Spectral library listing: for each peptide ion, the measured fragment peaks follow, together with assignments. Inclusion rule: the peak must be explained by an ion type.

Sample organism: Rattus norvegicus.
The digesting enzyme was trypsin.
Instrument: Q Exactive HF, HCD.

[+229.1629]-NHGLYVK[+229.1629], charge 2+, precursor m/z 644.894
- 110.072/0.12 "Imm-H"
- 230.171/1.00 "intact tag"
- 344.215/0.23 "b1"
- 376.276/0.48 "y1"
- 475.344/0.11 "y2"
- 481.273/0.14 "b2"
- 635.891/0.16 "parent-H2O(2+)"
- 636.381/0.31 "parent-NH3(2+)"
- 638.411/0.15 "y3"
- 651.385/0.09 "b4"
- 808.518/0.22 "y5"
- 814.451/0.11 "b5"
- 913.507/0.10 "b6"
- 945.574/0.12 "y6"
Reliability: confident, 99%